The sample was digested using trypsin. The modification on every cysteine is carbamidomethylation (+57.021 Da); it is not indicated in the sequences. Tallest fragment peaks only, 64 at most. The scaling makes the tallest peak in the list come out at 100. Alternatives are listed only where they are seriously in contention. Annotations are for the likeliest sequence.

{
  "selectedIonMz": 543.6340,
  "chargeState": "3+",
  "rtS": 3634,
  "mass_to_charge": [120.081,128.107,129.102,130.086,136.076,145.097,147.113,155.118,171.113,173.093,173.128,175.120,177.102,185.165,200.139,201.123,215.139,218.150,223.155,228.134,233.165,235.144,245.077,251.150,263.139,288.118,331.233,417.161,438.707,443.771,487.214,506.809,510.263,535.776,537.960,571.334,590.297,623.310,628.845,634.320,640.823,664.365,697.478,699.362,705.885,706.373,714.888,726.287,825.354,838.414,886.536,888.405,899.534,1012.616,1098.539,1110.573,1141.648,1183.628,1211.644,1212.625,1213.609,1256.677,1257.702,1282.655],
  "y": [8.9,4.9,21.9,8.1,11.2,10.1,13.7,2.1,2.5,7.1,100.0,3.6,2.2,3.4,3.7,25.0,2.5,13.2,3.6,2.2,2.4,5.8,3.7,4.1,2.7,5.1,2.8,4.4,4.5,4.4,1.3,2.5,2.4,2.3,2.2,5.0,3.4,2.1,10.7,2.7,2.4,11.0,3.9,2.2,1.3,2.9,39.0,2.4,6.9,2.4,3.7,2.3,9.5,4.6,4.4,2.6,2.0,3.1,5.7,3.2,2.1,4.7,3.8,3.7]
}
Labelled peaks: 147.113 y1, 218.150 y2, 331.233 y3, 697.478 y6, 899.534 y8, 1012.616 y9, 506.809 y9²⁺, 1141.648 y10, 571.334 y10²⁺, 1256.677 y11, 628.845 y11²⁺, 664.365 y12²⁺, 714.888 y13²⁺, 201.123 b2, 706.373 b13²⁺, 129.102 y1-H2O, 130.086 y1-NH3, 200.139 y2-H2O, 705.885 y13-H2O²⁺, 640.823 b12-H2O²⁺, 173.128 a2, 537.960 prec-NH3³⁺, 145.097 int. TA-CO, 173.093 int. TA, 245.077 int. DE, 288.118 int. TAD, 417.161 int. TADE
Hits:
  TVTADELSDRPLIAK: confident, 99%
Mass error: +1.3 ppm | Explained intensity: 71% | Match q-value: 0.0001 | Measured neutral mass: 1627.880 Da | Order not fixed by the main ion series: T1-V2, S8-D9, R10-L12